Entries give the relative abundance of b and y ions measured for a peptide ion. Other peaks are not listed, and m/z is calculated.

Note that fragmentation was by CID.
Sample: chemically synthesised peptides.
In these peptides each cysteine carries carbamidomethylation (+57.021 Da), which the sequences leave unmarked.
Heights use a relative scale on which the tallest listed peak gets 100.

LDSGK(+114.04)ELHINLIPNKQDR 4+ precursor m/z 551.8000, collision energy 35
{175.119, 1.0} [y1]
{182.771, 2.0} [y4^3+]
{229.118, 5.0} [b2]
{379.201, 6.0} [y6^2+]
{418.204, 2.0} [y3]
{435.743, 2.0} [y7^2+]
{449.921, 3.0} [y11^3+]
{487.616, 17.0} [y12^3+]
{497.751, 2.0} [b8^2+]
{530.630, 2.0} [y13^3+]
{596.332, 1.0} [b15^3+]
{605.849, 6.0} [y10^2+]
{611.315, 8.0} [b10^2+]
{630.350, 16.0} [y15^3+]
{659.361, 100.0} [y16^3+]
{667.857, 7.0} [b11^2+]
{674.378, 3.0} [y11^2+]
{677.360, 2.0} [b17^3+]
{697.703, 37.0} [y17^3+]
{724.399, 2.0} [b12^2+]
{730.920, 1.0} [y12^2+]
{744.352, 2.0} [b6]
{757.395, 12.0} [y6]
{795.442, 2.0} [y13^2+]

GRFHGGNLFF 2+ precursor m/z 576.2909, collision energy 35
{313.155, 10.0} [y2]
{363.675, 16.0} [b7^2+]
{420.217, 71.0} [b8^2+]
{493.751, 100.0} [b9^2+]
{498.257, 10.0} [b4]
{555.279, 3.0} [b5]
{612.300, 1.0} [b6]
{726.343, 6.0} [b7]
{791.383, 1.0} [y7]
{839.427, 19.0} [b8]
{986.495, 3.0} [b9]

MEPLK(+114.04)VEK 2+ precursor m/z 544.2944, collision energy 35
{261.090, 19.0} [b2]
{375.224, 2.0} [y3]
{414.253, 100.0} [y6^2+]
{471.227, 2.0} [b4]
{617.362, 3.0} [y4]
{713.365, 1.0} [b5]
{730.446, 2.0} [y5]
{812.433, 1.0} [b6]
{827.499, 58.0} [y6]
{941.476, 2.0} [b7]
{956.541, 1.0} [y7]